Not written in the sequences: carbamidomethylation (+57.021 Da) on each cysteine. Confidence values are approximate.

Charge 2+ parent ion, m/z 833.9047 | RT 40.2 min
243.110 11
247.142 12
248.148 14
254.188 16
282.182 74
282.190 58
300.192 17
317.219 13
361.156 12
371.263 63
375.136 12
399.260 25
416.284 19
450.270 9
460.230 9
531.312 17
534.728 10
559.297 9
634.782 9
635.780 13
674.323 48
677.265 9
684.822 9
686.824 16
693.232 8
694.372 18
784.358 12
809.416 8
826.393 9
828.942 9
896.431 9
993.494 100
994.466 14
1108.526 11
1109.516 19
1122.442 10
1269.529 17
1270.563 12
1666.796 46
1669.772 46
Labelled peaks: 317.219 [y3] | 416.284 [y4] | 531.312 [y5] | 694.372 [y6] | 809.416 [y7] | 896.431 [y8] | 993.494 [y9] | 1108.526 [y10] | 634.782 [y11++] | 784.358 [y14++] | 300.192 [b3] | 399.260 [b4] | 559.297 [b5] | 674.323 [b6] | 282.182 [b3-H2O] | 371.263 [a4] | 1666.796 [prec] | 375.136 [internal-VCD]
Top hit: VTVVCDPSDYN(deam)VVAK [0.99]
Modifications: deamidation on N11; Formula: C72H115N17O26S; Bond coverage: 11 of 14; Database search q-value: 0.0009; Neutral mass: 1665.795 Da; Residues whose order the peaks leave open: T2-V3, V13-K15

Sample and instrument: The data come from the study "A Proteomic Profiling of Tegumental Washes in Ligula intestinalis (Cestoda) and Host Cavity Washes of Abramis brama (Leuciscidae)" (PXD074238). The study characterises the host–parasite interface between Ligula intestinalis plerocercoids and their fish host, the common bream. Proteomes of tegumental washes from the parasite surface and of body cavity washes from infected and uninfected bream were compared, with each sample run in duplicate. Recorded for this sample: extract: PBS wash with protease inhibitors. Digested with trypsin. MS used: timsTOF Pro.